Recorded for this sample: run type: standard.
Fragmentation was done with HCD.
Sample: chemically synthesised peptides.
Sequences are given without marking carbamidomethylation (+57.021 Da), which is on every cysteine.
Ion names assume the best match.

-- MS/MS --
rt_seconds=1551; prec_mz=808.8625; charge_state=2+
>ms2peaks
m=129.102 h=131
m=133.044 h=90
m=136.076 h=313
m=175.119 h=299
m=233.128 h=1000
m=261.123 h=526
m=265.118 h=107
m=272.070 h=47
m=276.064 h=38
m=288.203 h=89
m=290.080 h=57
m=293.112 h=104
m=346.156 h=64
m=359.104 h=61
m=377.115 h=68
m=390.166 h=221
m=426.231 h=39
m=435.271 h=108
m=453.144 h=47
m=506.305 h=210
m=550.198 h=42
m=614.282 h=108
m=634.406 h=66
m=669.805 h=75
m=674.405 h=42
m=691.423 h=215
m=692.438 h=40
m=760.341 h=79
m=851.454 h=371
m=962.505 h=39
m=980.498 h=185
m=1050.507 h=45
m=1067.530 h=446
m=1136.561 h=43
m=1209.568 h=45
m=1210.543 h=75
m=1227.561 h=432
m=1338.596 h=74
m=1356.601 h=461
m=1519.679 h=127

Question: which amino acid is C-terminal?
R = arginine.

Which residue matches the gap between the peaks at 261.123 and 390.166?
The two peaks differ by 129.043; this matches glutamate (E), residue mass 129.043.

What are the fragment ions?
y1 +R: 175.119
y2 +L: 288.203
y3 +F: 435.271
y4 +A: 506.305
y5 +K: 634.406
y6 +G: 691.423
y7 +C: 851.454
y7++: 426.231
y8 +E: 980.498
y9 +S: 1067.530
y10 +C: 1227.561
y10++: 614.282
y11 +E: 1356.601
y12 +Y: 1519.679
y12++: 760.341
b2 +PY: 261.123
b3 +E: 390.166
b4 +C: 550.198
y9-NH3: 1050.507
y10-NH3: 1210.543
y11-H2O: 1338.596
y11-H2O++: 669.805
a2: 233.128
int YE-CO: 265.118
int EC-H2O: 272.070
int EC: 290.080
int YE: 293.112
int CGK: 346.156
int ECS-H2O: 359.104
int ECS: 377.115
int YEC: 453.144
Imm-C(cam): 133.044
Imm-Y: 136.076

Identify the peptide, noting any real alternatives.
1) PYECSECGKAFLR [0.99]

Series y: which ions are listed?
y1, y2, y3, y4, y5, y6, y7, y8, y9, y10, y11 and y12.